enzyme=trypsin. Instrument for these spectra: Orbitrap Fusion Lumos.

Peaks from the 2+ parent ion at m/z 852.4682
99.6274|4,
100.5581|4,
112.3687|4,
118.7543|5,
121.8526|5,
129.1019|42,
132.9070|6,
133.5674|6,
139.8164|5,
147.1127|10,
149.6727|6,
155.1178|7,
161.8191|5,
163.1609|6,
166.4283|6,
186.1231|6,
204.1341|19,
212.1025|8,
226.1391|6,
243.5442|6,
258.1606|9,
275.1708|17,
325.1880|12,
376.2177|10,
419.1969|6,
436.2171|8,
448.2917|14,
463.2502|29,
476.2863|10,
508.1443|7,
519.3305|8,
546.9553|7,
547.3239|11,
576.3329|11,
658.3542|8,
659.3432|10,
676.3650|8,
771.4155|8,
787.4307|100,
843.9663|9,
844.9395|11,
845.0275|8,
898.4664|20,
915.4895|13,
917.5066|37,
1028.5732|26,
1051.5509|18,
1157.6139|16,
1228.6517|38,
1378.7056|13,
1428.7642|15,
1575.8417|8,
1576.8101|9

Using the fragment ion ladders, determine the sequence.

Converting the precursor at m/z 852.4682 (2+) to neutral mass gives 1702.922 Da.

The y-ion series, read from the C-terminus, with a start of 19.018 (water plus a proton):
y1 147.1127: +128.0949 = K
y2 204.1341: +57.0214 = G
y3 275.1708: +71.0367 = A
y4 376.2177: +101.0469 = T
y5 463.2502: +87.0325 = S
y6 576.3329: +113.0827 = L/I
y8 787.4307: +211.0978 = possibly N + P (order not shown)
y9 915.4895: +128.0588 = Q
y10 1028.5732: +113.0837 = L/I
y11 1157.6139: +129.0407 = E
y12 1228.6517: +71.0378 = A
y14 1428.7642: +200.1125 = possibly L/I + S, or T + V (order not shown)
y15 1575.8417: +147.0775 = F
Beyond the last y ion, up to the whole peptide (MH+): 128.09 = K

The b ions, taken from the N-terminus, build up from a proton (1.007):
b? 476.2863: +475.2790 = a gap of unknown composition
b? 547.3239: +71.0376 = A
b? 676.3650: +129.0411 = E
b? 917.5066: +241.1416 = possibly L/I + Q (order not shown)

What the steps support is KF[200.1125 Da]AELQ[211.0978 Da]LSTAGK; they leave the rest open. Leu and Ile weigh the same, so both are written L.

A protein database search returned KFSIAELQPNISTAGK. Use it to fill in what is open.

SI accounts for the 200.1125 gap (calc. 200.116).
PN accounts for the 211.0978 gap (calc. 211.096).
The whole peptide comes to 1702.925 Da, against 1702.922 measured.

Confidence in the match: 99%
Labelled peaks: 129.1019 y1-H2O, 147.1127 y1, 186.1231 y2-H2O, 204.1341 y2, 212.1025 int. PN, 258.1606 b2-H2O, 275.1708 y3, 325.1880 int. PNI, 376.2177 y4, 448.2917 a4, 463.2502 y5, 476.2863 b4, 519.3305 a5, 547.3239 b5, 576.3329 y6, 658.3542 b6-H2O, 659.3432 b6-NH3, 676.3650 b6, 787.4307 y8, 898.4664 y9-NH3, 915.4895 y9, 917.5066 b8, 1028.5732 y10, 1157.6139 y11, 1228.6517 y12, 1428.7642 y14, 1575.8417 y15